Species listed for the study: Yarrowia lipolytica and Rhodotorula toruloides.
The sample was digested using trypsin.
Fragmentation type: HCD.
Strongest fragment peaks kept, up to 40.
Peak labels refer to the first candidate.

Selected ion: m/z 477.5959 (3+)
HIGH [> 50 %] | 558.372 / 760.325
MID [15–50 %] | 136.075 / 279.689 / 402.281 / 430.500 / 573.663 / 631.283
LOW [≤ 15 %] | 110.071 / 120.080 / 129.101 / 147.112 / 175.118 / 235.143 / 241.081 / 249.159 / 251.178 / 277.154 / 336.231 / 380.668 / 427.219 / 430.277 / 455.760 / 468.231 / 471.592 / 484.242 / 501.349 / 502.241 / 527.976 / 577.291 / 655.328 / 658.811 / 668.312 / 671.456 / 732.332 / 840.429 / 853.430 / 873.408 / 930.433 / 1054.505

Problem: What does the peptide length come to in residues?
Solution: 12 amino acid residues.

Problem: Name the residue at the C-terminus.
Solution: Residue: lysine (K).

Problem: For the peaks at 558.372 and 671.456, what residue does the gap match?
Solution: The observed gap, 113.084, agrees with the residue mass of leucine or isoleucine (L/I), 113.084.

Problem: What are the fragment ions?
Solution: 147.112 y1 +K; 402.281 y3 +VR; 501.349 y4 +V; 251.178 y4++; 558.372 y5 +G; 279.689 y5++; 671.456 y6 +I; 336.231 y6++; 502.241 b4; 631.283 b5 +E; 760.325 b6 +E; 380.668 b6++; 873.408 b7 +I; 930.433 b8 +G; 129.101 y1-H2O; 732.332 a6; 471.592 prec-H2O+++; 136.075 immonium Y

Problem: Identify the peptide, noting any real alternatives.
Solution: {"(-17.03)-QRYAEEIGVVRK": "99%"}

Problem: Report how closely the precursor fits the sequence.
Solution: Compared with the calculated m/z (477.5965), the error amounts to -1.3 ppm.

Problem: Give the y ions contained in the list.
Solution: y1, y3, y4, y5 and y6.

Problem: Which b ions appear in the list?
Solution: b4, b5, b6, b7 and b8.